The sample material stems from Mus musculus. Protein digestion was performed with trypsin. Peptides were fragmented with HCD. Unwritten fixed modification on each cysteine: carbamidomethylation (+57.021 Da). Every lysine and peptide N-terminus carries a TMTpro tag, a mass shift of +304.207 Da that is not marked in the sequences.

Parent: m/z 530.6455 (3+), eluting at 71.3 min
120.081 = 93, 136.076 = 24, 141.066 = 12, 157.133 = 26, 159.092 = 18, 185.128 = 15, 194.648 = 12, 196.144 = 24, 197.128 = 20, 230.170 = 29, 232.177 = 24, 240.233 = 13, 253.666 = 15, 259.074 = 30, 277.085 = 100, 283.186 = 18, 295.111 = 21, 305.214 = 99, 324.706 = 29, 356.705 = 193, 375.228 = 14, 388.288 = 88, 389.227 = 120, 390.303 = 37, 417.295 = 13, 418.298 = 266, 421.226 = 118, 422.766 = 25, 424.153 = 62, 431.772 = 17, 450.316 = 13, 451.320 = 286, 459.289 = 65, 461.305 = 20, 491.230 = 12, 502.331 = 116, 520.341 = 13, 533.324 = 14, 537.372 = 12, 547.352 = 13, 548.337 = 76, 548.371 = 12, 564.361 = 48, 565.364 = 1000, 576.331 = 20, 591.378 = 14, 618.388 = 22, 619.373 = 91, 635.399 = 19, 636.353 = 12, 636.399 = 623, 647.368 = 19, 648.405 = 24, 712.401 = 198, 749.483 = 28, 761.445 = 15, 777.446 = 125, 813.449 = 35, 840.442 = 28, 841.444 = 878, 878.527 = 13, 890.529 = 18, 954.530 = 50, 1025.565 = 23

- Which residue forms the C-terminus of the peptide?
  Residue: lysine (K).

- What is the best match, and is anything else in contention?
  * IFM[Oxidation]ELANK [0.99]

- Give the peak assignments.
    120.08 Imm-F
  157.13 int(LA-CO)
  185.13 int(LA)
  259.07 int(M[Oxidation]E-H2O)
  277.09 int(M[Oxidation]E)
  283.19 y2^2
  295.11 int(FM[Oxidation])
  305.21 intact tag
  390.30 a1
  418.30 b1
  424.15 int(FM[Oxidation]E)
  451.32 y1
  537.37 a2
  547.35 b2-H2O
  548.34 y2-NH3
  565.36 b2
  618.39 y3-H2O
  619.37 y3-NH3
  636.40 y3
  648.41 b3-CH4SO
  712.40 b3
  749.48 y4
  777.45 b4-CH4SO
  813.45 a4
  841.44 b4
  878.53 y5
  890.53 b5-CH4SO
  954.53 b5
  1025.57 b6

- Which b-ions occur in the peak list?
  b1, b2, b3, b4, b5 and b6.

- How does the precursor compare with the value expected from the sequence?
  The calculated value is m/z 530.6454, and the resulting error is +0.2 ppm.

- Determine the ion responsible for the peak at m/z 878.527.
  The peak at m/z 878.527 is the ion y5, which here means the last 5 residues (ELANK), charge 1+.

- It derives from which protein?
  Farnesyl pyrophosphate synthase (Fdps, Q920E5), residues 340 to 347.